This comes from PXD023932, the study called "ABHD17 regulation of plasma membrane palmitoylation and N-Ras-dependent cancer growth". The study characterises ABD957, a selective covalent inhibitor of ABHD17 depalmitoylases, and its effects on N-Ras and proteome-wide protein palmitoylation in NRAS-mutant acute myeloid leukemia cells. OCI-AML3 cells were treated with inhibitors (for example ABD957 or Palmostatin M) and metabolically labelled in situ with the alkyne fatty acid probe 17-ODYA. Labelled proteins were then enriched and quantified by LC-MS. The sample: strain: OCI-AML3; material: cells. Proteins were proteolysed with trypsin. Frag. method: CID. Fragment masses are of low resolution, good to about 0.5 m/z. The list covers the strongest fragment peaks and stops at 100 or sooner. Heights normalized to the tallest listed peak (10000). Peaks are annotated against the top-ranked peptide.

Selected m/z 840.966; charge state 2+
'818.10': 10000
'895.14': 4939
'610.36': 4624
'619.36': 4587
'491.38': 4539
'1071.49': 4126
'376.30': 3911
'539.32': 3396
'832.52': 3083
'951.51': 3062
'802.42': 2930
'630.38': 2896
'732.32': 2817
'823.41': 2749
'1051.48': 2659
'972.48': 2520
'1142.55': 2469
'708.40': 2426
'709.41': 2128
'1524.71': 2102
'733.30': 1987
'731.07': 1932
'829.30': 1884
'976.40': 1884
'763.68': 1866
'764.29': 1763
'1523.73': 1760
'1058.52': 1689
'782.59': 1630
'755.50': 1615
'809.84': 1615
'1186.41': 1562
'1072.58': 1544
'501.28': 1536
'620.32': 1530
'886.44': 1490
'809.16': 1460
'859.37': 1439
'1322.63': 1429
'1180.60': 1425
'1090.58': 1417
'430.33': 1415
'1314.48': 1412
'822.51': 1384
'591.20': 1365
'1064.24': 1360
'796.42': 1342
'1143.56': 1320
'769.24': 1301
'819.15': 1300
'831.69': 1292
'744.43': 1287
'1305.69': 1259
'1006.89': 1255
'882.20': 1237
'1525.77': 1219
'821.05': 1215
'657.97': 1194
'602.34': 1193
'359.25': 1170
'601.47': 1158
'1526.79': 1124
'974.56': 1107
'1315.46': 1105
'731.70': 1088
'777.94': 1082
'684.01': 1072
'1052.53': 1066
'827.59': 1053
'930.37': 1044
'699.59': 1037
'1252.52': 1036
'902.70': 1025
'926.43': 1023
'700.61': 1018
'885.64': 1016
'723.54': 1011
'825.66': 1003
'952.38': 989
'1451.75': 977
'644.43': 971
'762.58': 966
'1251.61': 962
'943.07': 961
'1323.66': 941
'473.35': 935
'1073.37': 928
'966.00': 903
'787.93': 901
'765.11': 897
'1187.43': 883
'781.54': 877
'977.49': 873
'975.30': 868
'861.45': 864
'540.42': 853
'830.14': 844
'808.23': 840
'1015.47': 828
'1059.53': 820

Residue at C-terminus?
Lysine, written K.

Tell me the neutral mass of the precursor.
1679.917 Da, which is the difference m/z − 1.00728 multiplied by 2.

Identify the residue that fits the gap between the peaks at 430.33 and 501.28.
The match is alanine (A): gap 70.95, residue mass 71.04.

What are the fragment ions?
b1 or y1-NH3 (359.25); y1 (376.30); b2 (430.33); a3 (473.35); b3 (501.28); y2 (539.32); y2 isotope (540.42); a4 (602.34); y3 (610.36); b4 (630.38); y4 (709.41); b5 (744.43); y5 (822.51); b6 (859.37); b7 (972.48); y7 (1051.48); y7 isotope (1052.53); b8 (1071.49); b8 isotope (1072.58); b9 (1142.55); b9 isotope (1143.56); y8 (1180.60); y9 (1251.61); b10 or y10-NH3 (1305.69); y10 (1322.63); y10 isotope (1323.66)

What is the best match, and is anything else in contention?
(tmt)-EAAENS(fo)LVAYK(tmt)
Estimated confidence: fairly high

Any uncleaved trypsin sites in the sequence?
None.

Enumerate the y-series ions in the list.
y1, y2, y3, y4, y5, y7, y8, y9 and y10.